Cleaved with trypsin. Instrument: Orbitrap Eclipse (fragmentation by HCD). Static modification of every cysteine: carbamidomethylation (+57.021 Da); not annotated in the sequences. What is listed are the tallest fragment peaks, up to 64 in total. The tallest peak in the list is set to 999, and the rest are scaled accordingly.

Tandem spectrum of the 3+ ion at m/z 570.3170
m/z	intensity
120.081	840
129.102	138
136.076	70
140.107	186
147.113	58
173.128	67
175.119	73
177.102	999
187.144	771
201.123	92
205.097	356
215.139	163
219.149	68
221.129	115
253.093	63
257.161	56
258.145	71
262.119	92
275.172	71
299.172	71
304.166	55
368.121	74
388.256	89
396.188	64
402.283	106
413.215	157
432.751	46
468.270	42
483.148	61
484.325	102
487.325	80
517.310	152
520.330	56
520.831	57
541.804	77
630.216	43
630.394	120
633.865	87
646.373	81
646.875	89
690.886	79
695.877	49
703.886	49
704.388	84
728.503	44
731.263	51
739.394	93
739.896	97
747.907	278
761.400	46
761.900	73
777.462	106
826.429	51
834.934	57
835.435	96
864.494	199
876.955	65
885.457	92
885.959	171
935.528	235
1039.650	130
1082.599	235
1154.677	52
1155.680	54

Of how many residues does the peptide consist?
A total of 14 residues.

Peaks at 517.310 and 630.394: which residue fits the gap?
Peak-to-peak difference 113.084; matches leucine or isoleucine (L/I), residue mass 113.084.

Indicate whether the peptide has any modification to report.
Yes, this peptide has propionylation on K5.

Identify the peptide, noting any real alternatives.
TLNNK[Propionyl]FASFIDKVR
Certainty: very likely

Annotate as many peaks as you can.
120.081 imm(F), 175.119 y1, 187.144 a2, 215.139 b2, 257.161 y2-NH3, 299.172 NK[Propionyl] internal, 402.283 y3, 413.215 NNK[Propionyl] internal, 432.751 y7^2, 468.270 y8^2, 517.310 y4, 541.804 y9^2, 630.394 y5, 633.865 y10^2, 690.886 y11^2, 739.394 y12-NH3^2, 739.896 y12-NH3^2 M+1, 747.907 y12^2, 777.462 y6, 864.494 y7, 935.528 y8, 1082.599 y9

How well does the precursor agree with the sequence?
Referenced to the computed m/z of 570.3175, the error is -1.0 ppm.

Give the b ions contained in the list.
b2.

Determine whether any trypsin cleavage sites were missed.
1 altogether: after K12.

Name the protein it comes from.
Keratin, type II cytoskeletal 75 (KRT75, O95678, Homo sapiens), residues 155 to 168 (other genes whose proteins hold it: 11).